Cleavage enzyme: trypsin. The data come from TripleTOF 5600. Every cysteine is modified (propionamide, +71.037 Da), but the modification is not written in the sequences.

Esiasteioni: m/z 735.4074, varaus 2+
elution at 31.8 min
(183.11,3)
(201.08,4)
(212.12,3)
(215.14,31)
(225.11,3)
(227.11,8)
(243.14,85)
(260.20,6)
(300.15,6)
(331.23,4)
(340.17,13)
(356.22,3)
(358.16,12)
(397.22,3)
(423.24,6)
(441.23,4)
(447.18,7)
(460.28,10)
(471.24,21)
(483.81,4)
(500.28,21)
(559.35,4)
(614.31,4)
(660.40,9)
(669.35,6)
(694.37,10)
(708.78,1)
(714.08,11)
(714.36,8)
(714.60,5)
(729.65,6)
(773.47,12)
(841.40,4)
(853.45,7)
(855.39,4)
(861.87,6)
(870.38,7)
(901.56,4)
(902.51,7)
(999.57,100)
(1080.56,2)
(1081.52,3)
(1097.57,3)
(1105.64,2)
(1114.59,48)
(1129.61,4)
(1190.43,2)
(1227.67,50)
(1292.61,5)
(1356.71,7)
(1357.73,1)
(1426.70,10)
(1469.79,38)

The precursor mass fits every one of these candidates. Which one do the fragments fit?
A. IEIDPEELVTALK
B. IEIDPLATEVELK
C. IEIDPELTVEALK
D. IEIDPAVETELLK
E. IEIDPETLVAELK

C = IEIDPELTVEALK.

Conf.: near certain
Ion assignments: a2 (215.14) | b2 (243.14) | y2 (260.20) | internal VEA (300.15) | y3 (331.23) | b3 (356.22) | internal EID (358.16) | internal PELT (441.23) | y4 (460.28) | b4 (471.24) | y9^2 (500.28) | y5 (559.35) | y6 (660.40) | internal PELTVE (669.35) | y7 (773.47) | y8 (902.51) | y9 (999.57) | y10-17 (1097.57) | y10 (1114.59) | y11 (1227.67) | y12 (1356.71)